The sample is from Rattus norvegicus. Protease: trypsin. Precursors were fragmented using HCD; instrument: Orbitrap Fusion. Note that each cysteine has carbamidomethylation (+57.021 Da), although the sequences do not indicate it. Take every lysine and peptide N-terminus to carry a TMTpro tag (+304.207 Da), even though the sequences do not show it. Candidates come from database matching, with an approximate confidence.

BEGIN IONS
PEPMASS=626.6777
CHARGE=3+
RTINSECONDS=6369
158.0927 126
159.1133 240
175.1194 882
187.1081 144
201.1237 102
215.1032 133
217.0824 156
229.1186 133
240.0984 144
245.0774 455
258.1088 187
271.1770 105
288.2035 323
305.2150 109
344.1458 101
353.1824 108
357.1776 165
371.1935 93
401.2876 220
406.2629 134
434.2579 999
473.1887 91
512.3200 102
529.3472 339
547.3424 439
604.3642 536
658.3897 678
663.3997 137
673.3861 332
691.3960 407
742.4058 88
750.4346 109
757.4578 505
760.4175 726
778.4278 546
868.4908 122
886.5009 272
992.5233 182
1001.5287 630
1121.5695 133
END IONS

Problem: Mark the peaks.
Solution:
175.12 y1+
288.20 y2+
401.29 y3+
529.35 y4+
658.39 y5+
757.46 y6+
886.50 y7+
1001.53 y8+
434.26 b1+
547.34 b2+
604.36 b3+
691.40 b4+
778.43 b5+
992.52 b7+
1121.57 b8+
158.09 y1-NH3+
271.18 y2-NH3+
512.32 y4-NH3+
868.49 y7-H2O+
673.39 b4-H2O+
760.42 b5-H2O+
406.26 a1+
663.40 a4+
750.43 a5+
159.11 int SV-CO
187.11 int SV
201.12 int EV-CO
215.10 int VD
217.08 int DE-CO
229.12 int EV
240.10 int EQ-H2O
245.08 int DE
258.11 int EQ
344.15 int VDE
353.18 int EQL-H2O
357.18 int VEQ
371.19 int EQL
473.19 int DEVE
305.22 tag ion

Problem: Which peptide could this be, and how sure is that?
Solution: ELGSSVDEVEQLIR
Confidence in the match: confident